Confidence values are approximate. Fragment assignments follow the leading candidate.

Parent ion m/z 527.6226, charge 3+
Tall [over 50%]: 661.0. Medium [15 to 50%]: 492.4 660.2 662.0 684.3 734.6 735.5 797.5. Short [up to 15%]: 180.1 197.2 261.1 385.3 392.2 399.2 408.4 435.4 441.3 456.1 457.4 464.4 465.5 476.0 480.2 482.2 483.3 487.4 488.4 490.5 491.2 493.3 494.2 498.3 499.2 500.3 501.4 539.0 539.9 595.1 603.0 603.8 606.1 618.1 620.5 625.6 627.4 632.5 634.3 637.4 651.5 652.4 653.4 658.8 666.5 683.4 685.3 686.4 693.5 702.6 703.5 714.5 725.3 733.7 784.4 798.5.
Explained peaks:
* 498.3 = y(4)
* 627.4 = y(5) +E
* 684.3 = y(6) +G
* 797.5 = y(7) +I
* 399.2 = y(7)²⁺
* 539.0 = y(9)²⁺ +FK(+4.03)
* 661.0 = y(11)²⁺ +DE
* 734.6 = y(12)²⁺ +M(+15.99)
* 261.1 = b(2) +LM(+15.99)
* 784.4 = b(6)
* 685.3 = y(6) M+1
Proposed peptides:
1) LM(+15.99)DEFK(+4.03)IGELFSK(+4.03) 0.99
Modifications: oxidation on M2, a SILAC label on K6 and a SILAC label on K13; Chemical formula: C72H105[2H]8N15O22S; Explained intensity: 43%; Bonds covered: 7 of 12; Taxon: Homo sapiens; Precursor neutral mass: 1579.846 Da; Order not shown by the fragments: D3-E4, F5-K6, L10-K13

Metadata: The sample was sourced from Homo sapiens. Cleavage enzyme: trypsin. Mass spectrometer: LTQ Orbitrap Velos. Fragmentation method: CID. Low-resolution MS/MS; allow 0.5 m/z on fragment masses.